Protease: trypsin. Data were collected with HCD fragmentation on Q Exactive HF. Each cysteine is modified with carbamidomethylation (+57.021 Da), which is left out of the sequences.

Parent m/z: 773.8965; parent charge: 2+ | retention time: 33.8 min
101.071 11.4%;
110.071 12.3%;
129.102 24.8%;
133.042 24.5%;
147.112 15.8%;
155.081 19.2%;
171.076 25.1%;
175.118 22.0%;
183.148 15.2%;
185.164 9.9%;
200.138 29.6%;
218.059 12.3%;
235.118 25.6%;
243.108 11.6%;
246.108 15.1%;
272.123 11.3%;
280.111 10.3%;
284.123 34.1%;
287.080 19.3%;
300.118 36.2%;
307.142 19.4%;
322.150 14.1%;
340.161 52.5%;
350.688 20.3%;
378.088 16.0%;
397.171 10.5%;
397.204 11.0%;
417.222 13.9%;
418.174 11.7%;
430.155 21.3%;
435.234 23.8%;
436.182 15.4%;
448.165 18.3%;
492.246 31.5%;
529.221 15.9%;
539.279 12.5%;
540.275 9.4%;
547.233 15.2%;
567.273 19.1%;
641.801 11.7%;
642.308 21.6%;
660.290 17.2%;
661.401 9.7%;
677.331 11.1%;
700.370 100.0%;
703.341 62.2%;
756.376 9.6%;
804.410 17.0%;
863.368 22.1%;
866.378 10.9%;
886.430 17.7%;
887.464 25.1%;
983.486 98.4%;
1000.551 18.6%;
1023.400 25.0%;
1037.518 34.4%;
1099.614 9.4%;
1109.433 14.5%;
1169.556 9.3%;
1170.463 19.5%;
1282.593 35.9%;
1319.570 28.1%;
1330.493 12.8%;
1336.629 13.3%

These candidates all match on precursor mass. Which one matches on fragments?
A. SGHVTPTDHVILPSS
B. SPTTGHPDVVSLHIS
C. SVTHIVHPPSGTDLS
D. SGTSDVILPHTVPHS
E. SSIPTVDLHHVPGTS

Answer: D
Matching b and y ions: 0 for A, 2 for B, 0 for C, 10 for D and 0 for E.

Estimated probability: 99%
Fragment annotation: 340.161 (y3); 887.464 (y8); 435.234 (y8-H2O^2); 642.308 (b7-H2O); 430.155 (b5-H2O); 1000.551 (y9); 448.165 (b5); 529.221 (b6-H2O); 547.233 (b6); 246.108 (b3); 322.150 (y3-H2O); 110.071 (immonium H); 243.108 (y2); 677.331 (y6); 756.376 (y7-H2O); 540.275 (y5); 1099.614 (y10)